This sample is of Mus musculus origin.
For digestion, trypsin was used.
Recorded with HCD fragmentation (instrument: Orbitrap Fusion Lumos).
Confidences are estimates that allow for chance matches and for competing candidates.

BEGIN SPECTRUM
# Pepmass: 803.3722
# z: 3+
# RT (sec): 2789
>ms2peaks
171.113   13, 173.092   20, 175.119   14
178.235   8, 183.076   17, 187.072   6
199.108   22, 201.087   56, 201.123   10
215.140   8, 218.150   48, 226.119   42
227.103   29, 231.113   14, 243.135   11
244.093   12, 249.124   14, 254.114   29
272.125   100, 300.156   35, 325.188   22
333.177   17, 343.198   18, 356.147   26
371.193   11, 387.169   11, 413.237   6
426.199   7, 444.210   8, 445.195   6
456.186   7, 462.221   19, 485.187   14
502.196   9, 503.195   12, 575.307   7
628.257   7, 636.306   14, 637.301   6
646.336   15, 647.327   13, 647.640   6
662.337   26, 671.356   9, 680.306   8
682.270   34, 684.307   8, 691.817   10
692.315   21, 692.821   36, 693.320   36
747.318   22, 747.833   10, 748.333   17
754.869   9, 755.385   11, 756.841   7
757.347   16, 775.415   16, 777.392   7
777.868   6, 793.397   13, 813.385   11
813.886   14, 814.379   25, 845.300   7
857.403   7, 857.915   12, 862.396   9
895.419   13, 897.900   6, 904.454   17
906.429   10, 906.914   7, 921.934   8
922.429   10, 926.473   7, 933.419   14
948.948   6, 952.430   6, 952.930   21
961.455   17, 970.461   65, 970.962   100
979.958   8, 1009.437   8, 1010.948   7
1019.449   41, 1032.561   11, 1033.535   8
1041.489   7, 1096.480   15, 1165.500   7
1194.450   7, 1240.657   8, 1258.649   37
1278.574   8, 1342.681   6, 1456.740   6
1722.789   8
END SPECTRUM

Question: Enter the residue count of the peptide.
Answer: 22 residues.

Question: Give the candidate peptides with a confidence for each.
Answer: EAAVPEEEGGT(+79.97)PEKEISIEDAK 0.90

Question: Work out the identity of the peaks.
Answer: 173.092 = a2; 183.076 = b2-H2O; 201.087 = b2; 201.123 = y2-NH3; 218.150 = y2; 244.093 = internal-EGG; 254.114 = b3-H2O; 272.125 = b3; 333.177 = y3; 343.198 = a4; 356.147 = internal-PEE; 371.193 = b4; 444.210 = y4-H2O; 445.195 = y4-NH3; 462.221 = y4; 485.187 = internal-PEEE; 575.307 = y5; 662.337 = y6; 671.356 = y12-H3PO4²⁺; 775.415 = y7; 857.403 = y16-H3PO4²⁺; 904.454 = y8; 921.934 = y17-H3PO4²⁺; 922.429 = y17-H3PO4²⁺ iso1; 970.461 = y18-H3PO4²⁺; 970.962 = y18-H3PO4²⁺ iso1; 1019.449 = y18²⁺; 1032.561 = y9; 1258.649 = y11

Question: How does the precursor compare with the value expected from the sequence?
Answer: Calculated m/z: 803.3633; error: +11.1 ppm.